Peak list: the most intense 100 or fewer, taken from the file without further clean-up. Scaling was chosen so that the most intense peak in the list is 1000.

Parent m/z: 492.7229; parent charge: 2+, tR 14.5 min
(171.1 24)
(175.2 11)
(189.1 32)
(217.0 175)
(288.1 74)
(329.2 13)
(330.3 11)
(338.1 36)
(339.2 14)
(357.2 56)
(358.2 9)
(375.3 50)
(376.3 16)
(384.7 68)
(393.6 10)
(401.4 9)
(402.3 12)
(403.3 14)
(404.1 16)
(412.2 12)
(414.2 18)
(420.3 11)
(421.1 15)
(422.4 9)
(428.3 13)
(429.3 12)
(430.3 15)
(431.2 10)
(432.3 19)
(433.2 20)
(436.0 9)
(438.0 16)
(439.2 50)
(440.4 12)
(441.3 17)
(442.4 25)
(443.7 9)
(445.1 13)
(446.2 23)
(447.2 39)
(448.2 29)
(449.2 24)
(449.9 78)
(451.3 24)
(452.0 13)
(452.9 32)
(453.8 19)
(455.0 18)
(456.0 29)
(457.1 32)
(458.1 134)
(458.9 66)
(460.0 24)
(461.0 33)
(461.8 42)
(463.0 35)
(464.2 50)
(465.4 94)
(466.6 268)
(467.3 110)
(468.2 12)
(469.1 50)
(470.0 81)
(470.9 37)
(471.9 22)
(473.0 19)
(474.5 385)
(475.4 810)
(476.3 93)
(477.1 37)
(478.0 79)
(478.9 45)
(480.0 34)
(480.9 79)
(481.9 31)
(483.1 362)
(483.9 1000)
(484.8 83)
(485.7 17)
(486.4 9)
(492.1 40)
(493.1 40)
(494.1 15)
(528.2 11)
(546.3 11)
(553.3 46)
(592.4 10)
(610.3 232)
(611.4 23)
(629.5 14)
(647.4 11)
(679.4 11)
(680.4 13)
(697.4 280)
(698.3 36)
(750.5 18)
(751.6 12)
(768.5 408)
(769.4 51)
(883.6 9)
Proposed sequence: TDASGNTYR 99%
PTMs: none
Theoretical neutral mass: 983.4308 Da
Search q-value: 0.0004
From protein: Putative cell wall binding repeat-containing protein (SAMN02745229_04032, A0A1M6G673)
Organism: Butyrivibrio fibrisolvens
Stretches of unproven order: T1-D2, Y8-R9
Peaks accounted for:
  189.1 a2+
  217.0 b2+
  288.1 b3+
  338.1 y2+
  357.2 b4-H2O+
  358.2 b4-H2O+ M+1
  375.3 b4+
  376.3 b4+ M+1
  439.2 y3+
  440.4 y3+ M+1
  483.9 parent-H2O++
  553.3 y4+
  610.3 y5+
  611.4 y5+ M+1
  697.4 y6+
  698.3 y6+ M+1
  768.5 y7+
  769.4 y7+ M+1

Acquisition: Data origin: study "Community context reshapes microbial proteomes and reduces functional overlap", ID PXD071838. The enzyme used for digestion was trypsin. For these spectra the fragmentation method was CID. Expect fragment mass errors of up to 0.5 m/z.